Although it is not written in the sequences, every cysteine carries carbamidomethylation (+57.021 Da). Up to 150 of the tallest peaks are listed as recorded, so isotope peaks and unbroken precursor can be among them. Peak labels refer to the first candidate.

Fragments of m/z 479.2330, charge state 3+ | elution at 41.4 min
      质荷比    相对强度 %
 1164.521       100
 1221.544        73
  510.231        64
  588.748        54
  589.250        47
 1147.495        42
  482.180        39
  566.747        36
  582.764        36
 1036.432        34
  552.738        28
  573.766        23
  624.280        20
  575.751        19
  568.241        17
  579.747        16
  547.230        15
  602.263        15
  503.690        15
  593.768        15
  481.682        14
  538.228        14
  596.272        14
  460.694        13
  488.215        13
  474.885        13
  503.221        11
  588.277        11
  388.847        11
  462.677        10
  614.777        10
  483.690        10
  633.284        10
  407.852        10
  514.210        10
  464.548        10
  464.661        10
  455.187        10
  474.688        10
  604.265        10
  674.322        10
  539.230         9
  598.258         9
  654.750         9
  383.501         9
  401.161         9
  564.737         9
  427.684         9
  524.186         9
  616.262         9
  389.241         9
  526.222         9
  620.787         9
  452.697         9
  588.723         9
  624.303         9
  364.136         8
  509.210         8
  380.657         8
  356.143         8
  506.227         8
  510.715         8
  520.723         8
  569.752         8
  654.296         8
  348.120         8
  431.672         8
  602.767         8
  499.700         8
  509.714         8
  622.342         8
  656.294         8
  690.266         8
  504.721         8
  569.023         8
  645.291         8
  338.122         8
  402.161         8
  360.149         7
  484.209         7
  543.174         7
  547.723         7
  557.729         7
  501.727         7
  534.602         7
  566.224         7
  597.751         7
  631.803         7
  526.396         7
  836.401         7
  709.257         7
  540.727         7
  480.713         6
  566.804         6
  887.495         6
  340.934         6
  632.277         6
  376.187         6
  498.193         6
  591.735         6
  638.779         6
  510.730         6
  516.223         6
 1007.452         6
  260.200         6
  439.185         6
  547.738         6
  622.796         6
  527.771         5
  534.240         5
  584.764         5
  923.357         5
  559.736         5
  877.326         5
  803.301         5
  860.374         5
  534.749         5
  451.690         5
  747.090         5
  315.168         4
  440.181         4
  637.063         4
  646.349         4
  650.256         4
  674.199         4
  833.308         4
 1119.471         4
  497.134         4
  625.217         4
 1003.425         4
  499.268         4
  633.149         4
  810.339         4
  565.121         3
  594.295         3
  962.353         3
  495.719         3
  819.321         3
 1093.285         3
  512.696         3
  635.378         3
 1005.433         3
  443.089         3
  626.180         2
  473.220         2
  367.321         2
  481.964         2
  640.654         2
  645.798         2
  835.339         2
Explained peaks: -
Sequence: no reliable match

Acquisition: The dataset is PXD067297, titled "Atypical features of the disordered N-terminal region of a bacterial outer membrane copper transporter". Organism(s): Caulobacter vibrioides NA1000. Conditions of this sample: strain: NA1000; medium: PYE. Protease used: trypsin. What were the spectra measured on? timsTOF Pro.